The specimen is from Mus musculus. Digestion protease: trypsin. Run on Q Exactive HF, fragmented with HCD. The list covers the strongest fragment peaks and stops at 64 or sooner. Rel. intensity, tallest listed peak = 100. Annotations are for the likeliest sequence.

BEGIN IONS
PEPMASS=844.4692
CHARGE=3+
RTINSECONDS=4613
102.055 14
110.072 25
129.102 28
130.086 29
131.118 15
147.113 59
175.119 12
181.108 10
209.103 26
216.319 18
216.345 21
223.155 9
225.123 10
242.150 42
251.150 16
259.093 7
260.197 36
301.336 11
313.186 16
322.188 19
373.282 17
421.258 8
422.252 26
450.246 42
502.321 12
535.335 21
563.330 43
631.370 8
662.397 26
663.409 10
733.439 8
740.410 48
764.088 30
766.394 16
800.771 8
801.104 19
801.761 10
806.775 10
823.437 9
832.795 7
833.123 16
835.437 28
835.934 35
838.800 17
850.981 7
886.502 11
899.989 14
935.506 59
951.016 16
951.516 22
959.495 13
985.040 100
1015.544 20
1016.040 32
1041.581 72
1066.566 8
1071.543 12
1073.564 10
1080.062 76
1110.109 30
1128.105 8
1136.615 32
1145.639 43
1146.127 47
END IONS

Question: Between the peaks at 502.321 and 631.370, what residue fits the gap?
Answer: A residue mass of 129.043, that of glutamate (E), matches the observed gap of 129.049.

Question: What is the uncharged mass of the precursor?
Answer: A neutral mass of 2530.386 Da follows from (m/z − 1.00728) × 3.

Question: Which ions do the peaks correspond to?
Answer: 147.11 is y1 +K | 260.20 is y2 +I | 373.28 is y3 +L | 502.32 is y4 +E | 631.37 is y5 +E | 959.50 is y8 +QAE | 899.99 is y15^2 | 935.51 is y16^2 +A | 985.04 is y17^2 +V | 1041.58 is y18^2 +L | 1110.11 is y19^2 +H | 740.41 is y19^3 | 1145.64 is y20^2 +A | 764.09 is y20^3 | 806.78 is y21^3 +Q | 242.15 is b2 +LQ | 313.19 is b3 +A | 450.25 is b4 +H | 563.33 is b5 +L | 662.40 is b6 +V | 733.44 is b7 +A | 850.98 is b15^2 | 886.50 is b16^2 +A | 951.02 is b17^2 +E | 1015.54 is b18^2 +E | 1080.06 is b19^2 +E | 1136.62 is b20^2 +L | 129.10 is y1-18 | 130.09 is y1-17 | 225.12 is b2-17 | 1071.54 is b19-17^2 | 1128.11 is b20-17^2 | 422.25 is a4 | 535.34 is a5 | 838.80 is p-17^3 | 181.11 is internal AH-28 | 209.10 is internal AH | 223.16 is internal HL-28 | 251.15 is internal HL | 259.09 is internal EE | 322.19 is internal AHL | 421.26 is internal AHLV | 102.06 is imm(E) | 110.07 is imm(H) | 951.52 is b17^2+i | 1016.04 is b18^2+i

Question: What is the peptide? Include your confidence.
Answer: LQAHLVAQTNLLRNQAEEELIK
Confidence: almost certain, 99%